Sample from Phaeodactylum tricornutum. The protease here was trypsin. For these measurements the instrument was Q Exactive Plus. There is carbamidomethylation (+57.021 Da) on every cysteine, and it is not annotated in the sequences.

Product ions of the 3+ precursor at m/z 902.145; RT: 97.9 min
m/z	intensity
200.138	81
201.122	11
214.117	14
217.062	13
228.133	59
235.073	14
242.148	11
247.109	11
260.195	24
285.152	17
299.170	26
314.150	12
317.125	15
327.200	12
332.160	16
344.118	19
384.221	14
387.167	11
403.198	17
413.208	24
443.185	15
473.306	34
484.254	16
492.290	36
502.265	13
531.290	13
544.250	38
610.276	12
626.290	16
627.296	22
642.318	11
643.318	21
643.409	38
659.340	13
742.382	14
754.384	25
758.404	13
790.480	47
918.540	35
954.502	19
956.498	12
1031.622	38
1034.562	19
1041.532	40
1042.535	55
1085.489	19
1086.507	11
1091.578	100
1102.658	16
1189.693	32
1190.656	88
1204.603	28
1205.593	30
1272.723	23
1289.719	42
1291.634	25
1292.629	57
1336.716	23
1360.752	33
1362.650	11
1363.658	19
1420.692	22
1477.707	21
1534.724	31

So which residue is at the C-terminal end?
Lysine [K].

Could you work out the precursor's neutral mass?
Taking the proton mass 1.00728 off the m/z and then multiplying by 3 gives 2703.413 Da.

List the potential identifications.
NIANMVVNNDLAVM[Oxidation]SAIQFGINVLK
Match confidence: 99%

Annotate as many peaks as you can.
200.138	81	a2
201.122	11	?
214.117	14	?
217.062	13	?
228.133	59	b2
235.073	14	?
242.148	11	?
247.109	11	?
260.195	24	y2
285.152	17	internal-GIN
299.170	26	b3
314.150	12	?
317.125	15	internal-ANM
327.200	12	?
332.160	16	?
344.118	19	internal-NND
384.221	14	?
387.167	11	?
403.198	17	?
413.208	24	b4
443.185	15	internal-VNND
473.306	34	y4
484.254	16	?
492.290	36	?
502.265	13	?
531.290	13	?
544.250	38	b5
610.276	12	?
626.290	16	b6-NH3
627.296	22	?
642.318	11	?
643.318	21	b6
643.409	38	y6
659.340	13	?
742.382	14	b7
754.384	25	?
758.404	13	?
790.480	47	y7
918.540	35	y8
954.502	19	?
956.498	12	?
1031.622	38	y9
1034.562	19	?
1041.532	40	?
1042.535	55	?
1085.489	19	b10
1086.507	11	?
1091.578	100	?
1102.658	16	y10
1189.693	32	y11
1190.656	88	?
1204.603	28	?
1205.593	30	?
1272.723	23	y12-CH4SO
1289.719	42	?
1291.634	25	?
1292.629	57	?
1336.716	23	y12
1360.752	33	?
1362.650	11	?
1363.658	19	?
1420.692	22	?
1477.707	21	?
1534.724	31	?
Likely also present: VGLGGGASYSTVFDAFVR, 2+, precursor 901.96. Ions: b4 327.200, b5 384.221, y4 492.290, y6 754.384, y8 954.502, y9 1041.532